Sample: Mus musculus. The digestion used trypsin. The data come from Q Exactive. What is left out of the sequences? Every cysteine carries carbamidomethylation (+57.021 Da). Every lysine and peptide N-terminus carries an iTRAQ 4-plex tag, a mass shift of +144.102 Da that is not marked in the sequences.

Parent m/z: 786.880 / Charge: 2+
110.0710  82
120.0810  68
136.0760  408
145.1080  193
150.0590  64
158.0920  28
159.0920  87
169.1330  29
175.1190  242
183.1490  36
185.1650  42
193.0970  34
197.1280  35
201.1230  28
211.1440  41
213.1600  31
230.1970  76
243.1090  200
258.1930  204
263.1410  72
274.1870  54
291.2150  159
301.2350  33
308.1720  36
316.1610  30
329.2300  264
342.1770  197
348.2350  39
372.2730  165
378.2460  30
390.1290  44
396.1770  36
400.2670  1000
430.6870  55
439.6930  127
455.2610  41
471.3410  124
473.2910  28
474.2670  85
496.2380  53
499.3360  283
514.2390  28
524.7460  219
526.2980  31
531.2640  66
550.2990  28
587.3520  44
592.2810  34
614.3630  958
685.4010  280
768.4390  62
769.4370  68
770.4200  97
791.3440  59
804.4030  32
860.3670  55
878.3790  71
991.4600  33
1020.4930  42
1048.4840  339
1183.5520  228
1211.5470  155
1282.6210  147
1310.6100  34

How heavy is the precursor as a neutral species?
With 1.00728 as the proton mass, (m/z − 1.00728) × 2 = 1571.745 Da.

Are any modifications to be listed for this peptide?
None to report.

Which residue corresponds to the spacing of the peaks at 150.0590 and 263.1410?
It works out to 113.0820, which fits leucine or isoleucine (L/I) (residue mass 113.0841).

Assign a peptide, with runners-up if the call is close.
#1 RDDMESLGYVLM [confident, 99%]

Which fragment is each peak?
immonium Y (136.0760), intact tag (145.1080), y1+ (150.0590), y2+ (263.1410), b6-H2O++ (430.6870), b6++ (439.6930), b7++ (496.2380), b3-NH3+ (514.2390), b8++ (524.7460), b3+ (531.2640), b5+ (791.3440), b6-H2O+ (860.3670), b6+ (878.3790), b7+ (991.4600), a8+ (1020.4930), b8+ (1048.4840), a9+ (1183.5520), b9+ (1211.5470), a10+ (1282.6210), b10+ (1310.6100)

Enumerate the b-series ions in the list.
b3, b5, b6, b7, b8, b9 and b10.

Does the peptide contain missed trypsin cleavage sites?
Count: 1. Location: after R1.